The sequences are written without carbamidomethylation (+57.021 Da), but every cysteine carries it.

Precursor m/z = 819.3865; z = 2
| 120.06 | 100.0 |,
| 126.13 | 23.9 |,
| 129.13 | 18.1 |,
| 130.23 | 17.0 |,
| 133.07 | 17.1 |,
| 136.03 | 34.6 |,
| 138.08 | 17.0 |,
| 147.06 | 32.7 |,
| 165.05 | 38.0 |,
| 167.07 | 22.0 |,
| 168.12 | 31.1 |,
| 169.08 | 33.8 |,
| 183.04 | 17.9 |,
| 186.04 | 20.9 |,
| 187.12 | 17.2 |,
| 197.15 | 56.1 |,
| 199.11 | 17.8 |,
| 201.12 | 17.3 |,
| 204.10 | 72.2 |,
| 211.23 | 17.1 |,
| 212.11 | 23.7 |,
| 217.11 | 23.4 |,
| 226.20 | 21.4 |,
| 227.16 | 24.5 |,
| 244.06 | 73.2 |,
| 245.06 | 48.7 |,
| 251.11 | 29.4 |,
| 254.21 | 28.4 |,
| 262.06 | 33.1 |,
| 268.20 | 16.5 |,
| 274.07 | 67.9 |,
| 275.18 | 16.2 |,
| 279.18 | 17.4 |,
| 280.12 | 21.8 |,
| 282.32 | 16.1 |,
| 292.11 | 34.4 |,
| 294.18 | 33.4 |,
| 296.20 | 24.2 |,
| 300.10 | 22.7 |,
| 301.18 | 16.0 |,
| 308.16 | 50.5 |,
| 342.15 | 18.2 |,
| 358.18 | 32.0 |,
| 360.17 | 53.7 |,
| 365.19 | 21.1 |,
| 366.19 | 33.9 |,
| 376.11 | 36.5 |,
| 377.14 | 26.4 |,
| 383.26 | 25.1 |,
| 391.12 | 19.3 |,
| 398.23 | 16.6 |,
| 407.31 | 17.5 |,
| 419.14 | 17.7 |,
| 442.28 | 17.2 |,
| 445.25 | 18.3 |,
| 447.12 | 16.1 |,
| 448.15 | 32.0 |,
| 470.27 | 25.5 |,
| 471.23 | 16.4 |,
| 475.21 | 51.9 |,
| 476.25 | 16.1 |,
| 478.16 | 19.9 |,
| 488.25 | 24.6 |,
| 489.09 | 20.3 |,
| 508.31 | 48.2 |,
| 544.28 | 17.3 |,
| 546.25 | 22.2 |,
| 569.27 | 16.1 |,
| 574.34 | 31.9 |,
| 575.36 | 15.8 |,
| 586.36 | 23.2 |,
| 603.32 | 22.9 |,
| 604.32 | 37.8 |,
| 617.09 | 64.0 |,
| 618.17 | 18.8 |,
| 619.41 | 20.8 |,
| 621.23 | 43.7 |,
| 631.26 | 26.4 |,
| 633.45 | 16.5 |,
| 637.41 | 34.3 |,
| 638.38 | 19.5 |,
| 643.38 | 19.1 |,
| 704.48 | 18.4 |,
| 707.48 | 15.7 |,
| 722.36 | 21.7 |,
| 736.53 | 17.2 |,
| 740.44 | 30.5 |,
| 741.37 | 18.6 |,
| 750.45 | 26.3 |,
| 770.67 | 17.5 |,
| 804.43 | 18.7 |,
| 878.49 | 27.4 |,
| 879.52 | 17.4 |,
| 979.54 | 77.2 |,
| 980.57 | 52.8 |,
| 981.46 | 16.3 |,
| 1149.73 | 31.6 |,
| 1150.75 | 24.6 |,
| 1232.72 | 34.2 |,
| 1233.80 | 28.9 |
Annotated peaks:
- y8, 979.54
- y11-H3PO4++, 617.09
- y8 isotope, 980.57
- b2, 308.16
- y4, 508.31
- y5, 637.41
- y11-H3PO4, 1232.72
- y2, 294.18
- y1, 147.06
- b4-H3PO4, 448.15
- y10, 1149.73
- y11-H3PO4 isotope, 1233.80
- y7, 878.49
- a5, 631.26
- y6, 750.45
- y10 isotope, 1150.75
- b4, 546.25
- a2, 280.12
- b3, 489.09
- b3-H3PO4, 391.12
- y1-H2O, 129.13
- parent-H3PO4++, 770.67
- y3, 407.31
- y7 isotope, 879.52
Match: FCT(ph)GLTQIETLFK
Posterior probability: 99%
Molecular formula: C71H113N16O24PS
Calculated monoisotopic mass: 1636.7572 Da
Mass error: +0.8 ppm
Matched intensity: 27%
Backbone bonds with an ion: 11 of 12
Protein: Creatine kinase B-type (CKB, P12277)
Location: 253-265
Neutral mass: 1636.758 Da
Stretches of unproven order: F1-C2

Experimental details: The analysed material came from Homo sapiens. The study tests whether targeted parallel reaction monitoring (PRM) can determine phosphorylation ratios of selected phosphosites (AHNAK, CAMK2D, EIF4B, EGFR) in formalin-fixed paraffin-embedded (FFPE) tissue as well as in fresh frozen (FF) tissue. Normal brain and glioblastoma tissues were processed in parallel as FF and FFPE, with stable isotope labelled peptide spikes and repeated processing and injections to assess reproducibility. Sample details: material: fresh frozen brain tissue; clinical group: normal brain. MS used: Orbitrap Fusion Lumos. Fragment m/z values are accurate only to about 0.5.